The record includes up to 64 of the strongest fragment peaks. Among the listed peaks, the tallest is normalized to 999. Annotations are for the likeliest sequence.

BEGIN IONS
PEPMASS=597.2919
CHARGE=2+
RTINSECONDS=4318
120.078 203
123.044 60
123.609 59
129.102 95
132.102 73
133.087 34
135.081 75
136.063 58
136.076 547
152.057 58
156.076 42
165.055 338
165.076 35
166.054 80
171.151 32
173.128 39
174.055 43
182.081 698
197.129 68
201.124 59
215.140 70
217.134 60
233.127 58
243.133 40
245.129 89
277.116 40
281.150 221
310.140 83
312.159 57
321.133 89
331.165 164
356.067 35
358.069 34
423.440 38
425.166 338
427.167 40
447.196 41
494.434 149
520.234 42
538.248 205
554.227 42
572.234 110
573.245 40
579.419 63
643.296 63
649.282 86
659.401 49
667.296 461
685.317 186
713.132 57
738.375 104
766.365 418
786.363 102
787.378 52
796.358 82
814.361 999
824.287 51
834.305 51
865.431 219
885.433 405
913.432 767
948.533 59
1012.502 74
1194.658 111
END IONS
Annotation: y1 +Y at 182.081, y2 +V at 281.150, b2 +FP at 245.129, b5 +PDD at 572.234, b6 +I at 685.317, b7 +E at 814.361, b8 +V at 913.432, b9 +V at 1012.502, b5-H2O at 554.227, b7-H2O at 796.358, a2 at 217.134, a7 at 786.363, a8 at 885.433, int(IE-CO) at 215.140, int(IE) at 243.133, int(PPD) at 310.140, int(PPDD) at 425.166, int(PPDDI) at 538.248, int(PPDDIE) at 667.296, imm Y at 136.076
Proposed sequence: FPPDDIEVVY
Assignment confidence: firm
PTMs: none | Monoisotopic mass: 1192.5652 Da | Error: +3.4 ppm | Backbone bonds with an ion: 6 of 9 | Protein match: Dedicator of cytokinesis protein 7 (DOCK7, Q96N67) | Position in protein: 82-91 | Protein's organism: Homo sapiens | Precursor neutral mass: 1192.569 Da | Order not fixed by the main ion series: F1-P2, P3-D5

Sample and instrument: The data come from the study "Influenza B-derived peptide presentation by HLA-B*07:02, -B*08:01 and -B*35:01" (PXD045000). Sample: Homo sapiens. Experimental condition: strain: C1R.B*35:01; material: B-lymphoblastoid cells; genotype: transfected with HLA-B*35:01; treatment: uninfected; extract: HLA class I peptides immunopurified with W6/32 antibody; fraction: pool 4. Protease treatment was omitted before the peptides were measured. Tandem mass spectra were obtained on Q Exactive.